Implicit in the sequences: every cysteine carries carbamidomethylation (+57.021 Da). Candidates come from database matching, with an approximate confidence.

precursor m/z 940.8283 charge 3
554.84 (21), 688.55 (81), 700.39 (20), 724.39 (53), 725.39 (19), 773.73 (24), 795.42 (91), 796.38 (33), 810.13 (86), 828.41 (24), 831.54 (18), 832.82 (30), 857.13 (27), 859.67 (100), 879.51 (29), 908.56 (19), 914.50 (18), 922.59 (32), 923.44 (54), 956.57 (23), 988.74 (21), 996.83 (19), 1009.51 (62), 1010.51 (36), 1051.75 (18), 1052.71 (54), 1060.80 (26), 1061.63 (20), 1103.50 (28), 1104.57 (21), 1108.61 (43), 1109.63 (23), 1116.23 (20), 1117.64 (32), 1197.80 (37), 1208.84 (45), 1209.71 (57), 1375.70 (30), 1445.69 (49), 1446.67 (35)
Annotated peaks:
724.39 → y6
795.42 → y7 +A
908.56 → y8 +I
1009.51 → y9 +T
1108.61 → y10 +V
554.84 → y10^2
1375.70 → y13 +PAV
688.55 → y13^2
773.73 → y15^2 +GL
859.67 → y17^2 +GN[+0.9840]
996.83 → y19^2 +QF
1060.80 → y20^2 +Q
1117.64 → y21^2 +I
1197.80 → y22^2 +C
879.51 → y24^3 +LE
700.39 → b6
828.41 → b7 +Q
956.57 → b8 +Q
1103.50 → b9 +F
1445.69 → b13
857.13 → b16^2 +PAV
725.39 → y6+i
796.38 → y7+i
1010.51 → y9+i
1104.57 → b9+i
1109.63 → y10+i
1446.67 → b13+i
Call: LALECIQQFGN[+0.9840]GLPAVVTIAPHVEDK
Match probability: 0.90
Modified residues: deamidation on N11; Chemical formula: C126H202N32O39S; Calculated monoisotopic mass: 2819.4528 Da; Mass error: +3.7 ppm; Bond coverage: 14 of 25; Stretches of unproven order: L1-A2, L3-E4, G10-N11, G12-L13, P14-V16, P21-K26

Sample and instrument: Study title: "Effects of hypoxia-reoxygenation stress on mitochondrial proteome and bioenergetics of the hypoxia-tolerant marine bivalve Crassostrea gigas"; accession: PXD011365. Sample organism: Magallana gigas. Recorded for this sample: material: gill mitochondria; extract: phosphoprotein-enriched mitochondrial proteins. Digested with trypsin. Low-resolution MS/MS; allow 0.5 m/z on fragment masses.